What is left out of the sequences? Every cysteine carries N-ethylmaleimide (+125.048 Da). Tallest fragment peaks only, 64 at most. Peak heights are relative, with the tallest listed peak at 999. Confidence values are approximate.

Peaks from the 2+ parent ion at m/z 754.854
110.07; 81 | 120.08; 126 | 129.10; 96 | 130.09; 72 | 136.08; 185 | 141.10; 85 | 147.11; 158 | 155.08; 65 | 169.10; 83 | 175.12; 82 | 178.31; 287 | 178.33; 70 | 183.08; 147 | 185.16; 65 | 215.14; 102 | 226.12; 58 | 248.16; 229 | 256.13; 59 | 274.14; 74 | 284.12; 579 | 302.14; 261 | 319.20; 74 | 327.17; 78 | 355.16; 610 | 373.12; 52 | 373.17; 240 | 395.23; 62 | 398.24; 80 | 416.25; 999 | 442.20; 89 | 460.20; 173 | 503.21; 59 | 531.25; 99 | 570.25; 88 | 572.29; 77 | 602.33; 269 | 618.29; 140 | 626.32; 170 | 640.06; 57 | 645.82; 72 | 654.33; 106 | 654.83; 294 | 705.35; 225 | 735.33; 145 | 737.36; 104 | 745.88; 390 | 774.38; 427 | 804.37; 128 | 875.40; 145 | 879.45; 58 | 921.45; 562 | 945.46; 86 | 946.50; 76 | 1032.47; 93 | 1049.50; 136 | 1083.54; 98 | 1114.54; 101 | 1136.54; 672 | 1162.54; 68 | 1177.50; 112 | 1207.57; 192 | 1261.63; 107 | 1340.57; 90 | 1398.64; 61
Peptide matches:
1. [Acetyl]-SATASQFGDWPATK	99%
Elemental formula: C67H97N17O23
Calculated mass: 1507.6943 Da
Explained intensity: 63%
Bond coverage: 10 of 13
Neutral mass: 1507.693 Da
Stretches of unproven order: S1-T3, G8-D9
Matched peaks: y1 = 147.11 | y2 = 248.16 | y3 = 319.20 | y4 = 416.25 | y5 = 602.33 | y7 = 774.38 | y8 = 921.45 | y9 = 1049.50 | y10 = 1136.54 | y11 = 1207.57 | b3 = 302.14 | b4 = 373.17 | b5 = 460.20 | b7 = 735.33 | y1-H2O = 129.10 | y1-NH3 = 130.09 | y4-H2O = 398.24 | y9-NH3 = 1032.47 | y12-H2O 2+ = 645.82 | b2-H2O = 183.08 | b3-H2O = 284.12 | b4-H2O = 355.16 | b5-H2O = 442.20 | b6-H2O = 570.25 | a3 = 274.14 | int(PA-CO) = 141.10 | int(PA) = 169.10 | immonium F = 120.08

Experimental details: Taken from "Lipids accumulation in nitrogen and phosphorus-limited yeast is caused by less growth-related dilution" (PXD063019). The study covers Yarrowia lipolytica and Rhodotorula toruloides. The sample: strain: IFO0880; material: cells; method: label-free data-dependent acquisition, Orbitrap Fusion Lumos. Proteolysis: trypsin. Note that fragmentation was by HCD.